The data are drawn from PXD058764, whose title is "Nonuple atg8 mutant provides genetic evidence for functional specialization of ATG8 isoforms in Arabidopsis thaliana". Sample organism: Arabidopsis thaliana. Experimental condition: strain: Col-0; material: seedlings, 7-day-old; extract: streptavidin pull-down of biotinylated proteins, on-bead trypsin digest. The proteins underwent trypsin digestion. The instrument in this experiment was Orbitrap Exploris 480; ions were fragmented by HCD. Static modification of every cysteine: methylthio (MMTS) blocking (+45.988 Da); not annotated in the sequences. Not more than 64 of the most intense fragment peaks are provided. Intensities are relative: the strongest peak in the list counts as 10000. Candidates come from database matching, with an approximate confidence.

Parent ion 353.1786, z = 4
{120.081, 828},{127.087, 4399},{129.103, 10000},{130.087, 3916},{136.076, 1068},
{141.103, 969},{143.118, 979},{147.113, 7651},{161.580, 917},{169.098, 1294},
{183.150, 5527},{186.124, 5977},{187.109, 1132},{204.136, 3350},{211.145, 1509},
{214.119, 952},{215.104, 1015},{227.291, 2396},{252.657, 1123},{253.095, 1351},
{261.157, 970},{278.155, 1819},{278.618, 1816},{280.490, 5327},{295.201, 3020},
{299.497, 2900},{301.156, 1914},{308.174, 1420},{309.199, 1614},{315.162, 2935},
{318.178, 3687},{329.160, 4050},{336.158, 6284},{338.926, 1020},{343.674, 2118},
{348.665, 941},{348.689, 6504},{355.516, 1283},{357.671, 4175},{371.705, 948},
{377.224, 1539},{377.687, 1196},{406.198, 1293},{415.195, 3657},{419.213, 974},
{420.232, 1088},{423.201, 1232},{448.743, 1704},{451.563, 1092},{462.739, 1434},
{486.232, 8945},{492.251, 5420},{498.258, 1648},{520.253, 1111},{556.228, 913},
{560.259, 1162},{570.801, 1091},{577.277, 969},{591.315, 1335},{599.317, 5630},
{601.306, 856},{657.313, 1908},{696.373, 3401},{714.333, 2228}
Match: GPDHGIHPLAN(-17.03)GGGK (likely)
Neutral mass: 1408.685 Da
Peak annotations: 129.103 = y1-18, 486.232 = y6, 147.113 = y1, 348.689 = y8^2, 186.124 = y2-18, 599.317 = y7, 183.150 = internal PL-28, 127.087 = a2, 357.671 = b7^2, 130.087 = y1-17, 318.178 = y4, 415.195 = y5, 696.373 = y8, 204.136 = y2, 714.333 = b7, 657.313 = internal PDHGIH, 498.258 = b10^2, 211.145 = internal PL, 462.739 = b9^2, 308.174 = internal HGI, 253.095 = internal DH, 406.198 = b8^2, 423.201 = internal DHGI, 187.109 = y2-17, 520.253 = internal PDHGI, 451.563 = y14^3, 570.801 = y12^2, 338.926 = y14^4, 419.213 = y13^3, 261.157 = y3, 577.277 = b6, 348.665 = b7-18^2